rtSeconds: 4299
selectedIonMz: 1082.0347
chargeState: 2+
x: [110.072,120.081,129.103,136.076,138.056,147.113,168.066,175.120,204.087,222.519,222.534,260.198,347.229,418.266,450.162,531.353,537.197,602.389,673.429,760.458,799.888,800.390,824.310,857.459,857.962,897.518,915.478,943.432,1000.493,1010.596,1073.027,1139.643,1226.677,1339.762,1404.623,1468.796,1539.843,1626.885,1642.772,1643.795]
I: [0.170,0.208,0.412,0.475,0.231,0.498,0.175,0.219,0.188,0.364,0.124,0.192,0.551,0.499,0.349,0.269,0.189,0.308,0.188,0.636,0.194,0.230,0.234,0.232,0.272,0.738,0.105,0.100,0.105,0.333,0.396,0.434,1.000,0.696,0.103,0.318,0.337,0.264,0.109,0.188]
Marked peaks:
110.072	Imm-H
129.103	y1-18
136.076	Imm-Y
147.113	y1
260.198	y2
347.229	y3
418.266	y4
450.162	b4
531.353	y5
537.197	b5
602.389	y6
673.429	y7
760.458	y8
824.310	b8
857.459	y17^2+
857.962	y17^2+ isotope
897.518	y9
943.432	b19-18^2+
1000.493	y20^2+
1010.596	y10
1073.027	precursor-18^2+
1139.643	y11
1226.677	y12
1339.762	y13
1468.796	y14
1539.843	y15
1626.885	y16
Peptide candidates:
  YGNDSSAELSELHSAALASLK, very strong, 99%
PTMs: none
Chemical formula: C92H147N25O35
Explained intensity: 81%
From protein: Colorectal mutant cancer protein (MCC, P23508)

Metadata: Origin (species): Homo sapiens. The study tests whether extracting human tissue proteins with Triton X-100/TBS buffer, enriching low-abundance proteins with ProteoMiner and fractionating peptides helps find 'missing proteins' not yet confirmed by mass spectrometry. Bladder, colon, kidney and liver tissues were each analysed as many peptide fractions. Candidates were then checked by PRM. The protein sample was treated with trypsin for digestion. Frag. method: HCD.